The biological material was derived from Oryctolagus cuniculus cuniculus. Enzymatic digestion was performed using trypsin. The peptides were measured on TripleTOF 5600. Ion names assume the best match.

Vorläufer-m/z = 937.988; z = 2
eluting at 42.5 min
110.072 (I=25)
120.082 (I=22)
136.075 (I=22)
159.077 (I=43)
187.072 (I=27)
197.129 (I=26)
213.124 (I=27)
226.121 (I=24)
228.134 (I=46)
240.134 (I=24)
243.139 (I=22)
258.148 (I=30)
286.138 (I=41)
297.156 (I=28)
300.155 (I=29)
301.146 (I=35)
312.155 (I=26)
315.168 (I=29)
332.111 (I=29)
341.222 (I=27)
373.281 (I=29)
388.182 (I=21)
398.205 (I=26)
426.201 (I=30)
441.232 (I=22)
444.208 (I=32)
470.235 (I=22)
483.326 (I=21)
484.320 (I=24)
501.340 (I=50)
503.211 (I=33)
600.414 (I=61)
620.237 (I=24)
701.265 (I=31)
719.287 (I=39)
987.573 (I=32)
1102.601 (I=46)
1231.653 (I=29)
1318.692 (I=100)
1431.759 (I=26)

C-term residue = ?
Lysine [K].

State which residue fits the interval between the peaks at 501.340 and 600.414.
The two peaks differ by 99.074; this matches valine (V), residue mass 99.068.

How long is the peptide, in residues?
The peptide is 18 residues long.

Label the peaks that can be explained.
373.281 y3 +LIK
501.340 y4 +Q
600.414 y5 +V
987.573 y9
1102.601 y10 +D
1231.653 y11 +E
1318.692 y12 +S
1431.759 y13 +L
159.077 b2 +SA
258.148 b3 +V
315.168 b4 +G
444.208 b5 +E
483.326 y4-18
484.320 y4-17
240.134 b3-18
297.156 b4-18
426.201 b5-18
187.072 internal-GE
228.134 internal-VQ
286.138 internal-VGE
300.155 internal-GEL
332.111 internal-SED
388.182 internal-SSNV

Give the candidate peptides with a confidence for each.
SAVGELSEDSSNVVQLIK 99%